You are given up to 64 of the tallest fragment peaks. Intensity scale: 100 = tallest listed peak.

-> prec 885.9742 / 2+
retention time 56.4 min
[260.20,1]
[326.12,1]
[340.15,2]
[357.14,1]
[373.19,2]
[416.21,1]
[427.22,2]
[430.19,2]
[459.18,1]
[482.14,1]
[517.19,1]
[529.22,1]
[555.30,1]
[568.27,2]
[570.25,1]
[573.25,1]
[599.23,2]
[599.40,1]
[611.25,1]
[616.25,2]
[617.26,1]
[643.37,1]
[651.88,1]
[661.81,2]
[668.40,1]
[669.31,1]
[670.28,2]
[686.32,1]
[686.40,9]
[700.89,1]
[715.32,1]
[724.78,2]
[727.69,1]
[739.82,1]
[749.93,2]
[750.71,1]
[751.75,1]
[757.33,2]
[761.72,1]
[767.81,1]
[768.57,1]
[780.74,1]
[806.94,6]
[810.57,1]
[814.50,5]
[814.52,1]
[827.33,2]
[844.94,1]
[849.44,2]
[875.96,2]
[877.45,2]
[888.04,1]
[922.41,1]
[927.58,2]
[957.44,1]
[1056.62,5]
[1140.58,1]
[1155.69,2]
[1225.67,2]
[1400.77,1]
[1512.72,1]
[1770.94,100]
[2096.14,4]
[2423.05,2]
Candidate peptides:
1. SANVDEVELKPDTLIK: 99%
Calculated mass: 1769.9411 Da
Explained intensity: 68%
Cleavages seen: 7 of 15
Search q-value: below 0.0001
Taxon: Bos taurus
Observed mass: 1769.934 Da
Assignments:
[260.20,1] (?)
[326.12,1] (?)
[340.15,2] (?)
[357.14,1] (?)
[373.19,2] (?)
[416.21,1] (?)
[427.22,2] (int(PDTL))
[430.19,2] (?)
[459.18,1] (?)
[482.14,1] (?)
[517.19,1] (?)
[529.22,1] (?)
[555.30,1] (?)
[568.27,2] (?)
[570.25,1] (?)
[573.25,1] (?)
[599.23,2] (b6-17)
[599.40,1] (?)
[611.25,1] (?)
[616.25,2] (b6)
[617.26,1] (?)
[643.37,1] (?)
[651.88,1] (?)
[661.81,2] (?)
[668.40,1] (y6-18)
[669.31,1] (?)
[670.28,2] (?)
[686.32,1] (?)
[686.40,9] (y6)
[700.89,1] (?)
[715.32,1] (b7)
[724.78,2] (?)
[727.69,1] (?)
[739.82,1] (?)
[749.93,2] (y13^2+)
[750.71,1] (?)
[751.75,1] (?)
[757.33,2] (?)
[761.72,1] (?)
[767.81,1] (?)
[768.57,1] (?)
[780.74,1] (?)
[806.94,6] (y14^2+)
[810.57,1] (?)
[814.50,5] (y7)
[814.52,1] (?)
[827.33,2] (b8-17)
[844.94,1] (?)
[849.44,2] (?)
[875.96,2] (?)
[877.45,2] (precursor-17^2+)
[888.04,1] (?)
[922.41,1] (?)
[927.58,2] (y8)
[957.44,1] (b9)
[1056.62,5] (y9)
[1140.58,1] (?)
[1155.69,2] (y10)
[1225.67,2] (?)
[1400.77,1] (?)
[1512.72,1] (?)
[1770.94,100] (precursor)
[2096.14,4] (?)
[2423.05,2] (?)

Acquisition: The biological source of the sample is Bos taurus. The proteins were cleaved with trypsin. Spectra from timsTOF.